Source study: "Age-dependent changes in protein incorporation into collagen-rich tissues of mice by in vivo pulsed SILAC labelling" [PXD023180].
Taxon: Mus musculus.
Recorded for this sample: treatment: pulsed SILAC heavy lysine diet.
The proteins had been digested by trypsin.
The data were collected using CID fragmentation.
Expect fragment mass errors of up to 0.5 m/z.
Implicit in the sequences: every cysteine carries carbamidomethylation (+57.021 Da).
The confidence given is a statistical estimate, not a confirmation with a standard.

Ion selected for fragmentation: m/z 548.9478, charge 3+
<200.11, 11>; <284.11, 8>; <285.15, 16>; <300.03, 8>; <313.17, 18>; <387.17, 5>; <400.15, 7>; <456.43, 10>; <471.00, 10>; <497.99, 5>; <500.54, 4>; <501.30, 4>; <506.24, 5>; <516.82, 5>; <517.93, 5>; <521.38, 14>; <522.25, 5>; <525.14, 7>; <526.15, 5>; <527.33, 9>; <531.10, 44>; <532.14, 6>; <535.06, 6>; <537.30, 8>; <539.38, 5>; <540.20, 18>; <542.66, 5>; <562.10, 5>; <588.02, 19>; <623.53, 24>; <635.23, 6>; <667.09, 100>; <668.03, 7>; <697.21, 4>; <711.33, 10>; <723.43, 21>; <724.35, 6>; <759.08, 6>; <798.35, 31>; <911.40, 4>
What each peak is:
b(3): 200.11
a(4): 285.15
b(4): 313.17
b(5): 400.15
b(6): 471.00
b(7)-H2O: 540.20
y(12)++: 588.02
y(13)++: 623.53
y(14)++: 667.09
y(15)++: 723.43
y(16)++: 759.08
Proposed sequence: AGAISASGPELEGAGHSK(+6)
ID confidence: fairly confident, 90%
PTMs: a heavy SILAC label on K18 | Molecular formula: C62[13C]6H111N21O26 | Theoretical neutral mass: 1643.8210 Da | Error: +0.3 ppm | From protein: AHNAK nucleoprotein (Ahnak, E9Q616) | Protein positions: 228-245 | Organism: Mus musculus | Observed mass: 1643.822 Da | Order not fixed by the main ion series: A1-G2, S7-K18